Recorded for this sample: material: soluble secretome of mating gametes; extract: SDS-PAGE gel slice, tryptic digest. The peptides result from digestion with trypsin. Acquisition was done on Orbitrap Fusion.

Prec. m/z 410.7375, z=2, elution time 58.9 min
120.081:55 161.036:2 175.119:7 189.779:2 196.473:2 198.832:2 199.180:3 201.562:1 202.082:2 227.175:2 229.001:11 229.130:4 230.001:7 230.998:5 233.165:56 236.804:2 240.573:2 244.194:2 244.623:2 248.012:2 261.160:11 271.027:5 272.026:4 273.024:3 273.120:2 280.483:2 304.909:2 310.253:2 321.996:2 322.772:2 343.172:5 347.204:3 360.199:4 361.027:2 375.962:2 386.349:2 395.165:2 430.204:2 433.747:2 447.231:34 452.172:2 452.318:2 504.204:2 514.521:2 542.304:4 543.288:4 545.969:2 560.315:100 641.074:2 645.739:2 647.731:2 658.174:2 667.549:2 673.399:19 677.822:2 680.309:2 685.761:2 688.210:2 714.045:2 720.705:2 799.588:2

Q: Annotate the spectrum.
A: {"y1+": 175.12, "y3+": 360.20, "y4+": 447.23, "y5+": 560.32, "y6+": 673.40, "b2+": 261.16, "y2-NH3+": 229.13, "y3-NH3+": 343.17, "y4-NH3+": 430.20, "y5-H2O+": 542.30, "y5-NH3+": 543.29, "a2+": 233.17, "int. LL-CO": 199.18, "int. SN": 202.08, "int. LL": 227.18, "int. SNA": 273.12, "Imm-F": 120.08}

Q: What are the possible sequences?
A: FLLSNAR [secure, 99%]

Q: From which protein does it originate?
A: 1,4-alpha-glucan branching enzyme (CHLRE_10g444700v5, A0A2K3DAR1), residues 463 to 469.

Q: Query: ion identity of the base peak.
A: That's y5+ at m/z 560.315, in other words the last 5 residues (LSNAR), charge 1+.

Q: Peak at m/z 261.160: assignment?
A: The ion observed at m/z 261.160 is b2+. It represents the first 2 residues (FL), charge 1+.